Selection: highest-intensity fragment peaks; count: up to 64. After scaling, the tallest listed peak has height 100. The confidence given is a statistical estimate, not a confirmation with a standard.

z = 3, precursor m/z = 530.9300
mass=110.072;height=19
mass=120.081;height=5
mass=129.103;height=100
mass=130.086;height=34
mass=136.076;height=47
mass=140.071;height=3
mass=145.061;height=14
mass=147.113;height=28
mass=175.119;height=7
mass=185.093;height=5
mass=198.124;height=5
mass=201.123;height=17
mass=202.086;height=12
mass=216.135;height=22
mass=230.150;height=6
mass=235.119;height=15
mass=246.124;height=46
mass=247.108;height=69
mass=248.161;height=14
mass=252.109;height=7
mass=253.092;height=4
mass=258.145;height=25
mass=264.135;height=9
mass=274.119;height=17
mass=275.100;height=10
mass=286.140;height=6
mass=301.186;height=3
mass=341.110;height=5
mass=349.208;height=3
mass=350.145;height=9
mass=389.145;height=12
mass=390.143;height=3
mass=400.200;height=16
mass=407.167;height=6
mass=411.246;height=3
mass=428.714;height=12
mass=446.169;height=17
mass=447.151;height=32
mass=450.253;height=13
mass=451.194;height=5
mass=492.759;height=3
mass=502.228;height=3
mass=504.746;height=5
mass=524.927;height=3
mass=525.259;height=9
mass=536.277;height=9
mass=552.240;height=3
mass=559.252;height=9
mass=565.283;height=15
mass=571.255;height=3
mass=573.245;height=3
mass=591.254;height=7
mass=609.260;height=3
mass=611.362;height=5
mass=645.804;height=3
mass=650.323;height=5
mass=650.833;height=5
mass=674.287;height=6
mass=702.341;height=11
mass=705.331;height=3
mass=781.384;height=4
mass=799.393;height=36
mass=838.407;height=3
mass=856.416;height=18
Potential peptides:
1. QYDISK(+57.02)PHDTTTK [60%]
2. QYD(+57.02)ISKPHDTTTK [15%]
These differ only in where the modification sits.
Neutral mass: 1589.768 Da
Peaks accounted for for the first candidate:
- 110.072: Imm-H
- 129.103: y1-H2O+
- 130.086: y1-NH3+
- 136.076: Imm-Y
- 147.113: y1+
- 230.150: y2-H2O+
- 248.161: y2+
- 264.135: a2+
- 274.119: b2-H2O+
- 275.100: b2-NH3+
- 349.208: y3+
- 350.145: internal PHD
- 389.145: b3-H2O+
- 400.200: y7++
- 450.253: y4+
- 451.194: internal PHDT
- 492.759: y8++
- 502.228: b4-H2O+
- 504.746: b8-H2O++
- 524.927: parent-H2O+++
- 525.259: parent-NH3+++
- 536.277: y9++
- 552.240: internal PHDTT
- 565.283: y5+
- 702.341: y6+
- 781.384: y7-H2O+
- 799.393: y7+

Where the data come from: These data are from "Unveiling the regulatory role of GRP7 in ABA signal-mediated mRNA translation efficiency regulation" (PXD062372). The sample comes from Arabidopsis thaliana. Recorded for this sample: material: seedlings, 3 days old; strain: Col-0; genotype: wild type (no FLAG tag); extract: anti-FLAG immunoprecipitate; method: in-gel digest, nanoLC-MS/MS Q Exactive. Proteolysis: trypsin. Fragmentation technique: HCD.